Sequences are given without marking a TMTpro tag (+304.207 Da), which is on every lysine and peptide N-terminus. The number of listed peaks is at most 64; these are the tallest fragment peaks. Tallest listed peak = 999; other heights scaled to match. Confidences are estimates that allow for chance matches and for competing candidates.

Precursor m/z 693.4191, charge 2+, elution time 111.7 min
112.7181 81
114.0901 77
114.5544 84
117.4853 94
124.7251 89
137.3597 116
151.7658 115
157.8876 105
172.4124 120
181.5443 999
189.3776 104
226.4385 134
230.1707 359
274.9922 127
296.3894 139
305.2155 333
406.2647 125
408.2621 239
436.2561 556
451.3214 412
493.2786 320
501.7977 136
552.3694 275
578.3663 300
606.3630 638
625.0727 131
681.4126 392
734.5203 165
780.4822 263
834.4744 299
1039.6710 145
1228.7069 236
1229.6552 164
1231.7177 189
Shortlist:
  MGLVETK - firm
Mods: only the fixed ones
Molecular formula: C49[13C]14H110N10[15N]4O17S
Calculated monoisotopic mass: 1384.8245 Da
Mass error: -0.6 ppm
Protein: Methylglutaconyl-CoA hydratase, mitochondrial (Auh, Q9JLZ3)
Residues: 180-186
Measured neutral mass: 1384.824 Da
Order not shown by the fragments: none
Fragment assignments:
451.3214 → y1
552.3694 → y2
681.4126 → y3
780.4822 → y4
436.2561 → b1
493.2786 → b2
606.3630 → b3
834.4744 → b5
408.2621 → a1
578.3663 → a3
305.2155 → intact tag

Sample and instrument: The sample was sourced from Mus musculus. The study asks whether chronic fluoxetine treatment in young adulthood changes the synaptic proteome of the cerebral cortex in the Ts65Dn Down syndrome mouse model compared with euploid littermates. Male trisomic and euploid mice received fluoxetine or water from 28 to 88 days of age (4 per group), and synaptic fractions were compared by multiplexed quantitative proteomics. Sample details: strain: Ts65Dn x B6C3F1 offspring; material: cerebral cortex synaptic fraction; extract: Triton-insoluble synaptic fraction. The digesting enzyme was trypsin. The instrument in this experiment was Orbitrap Fusion.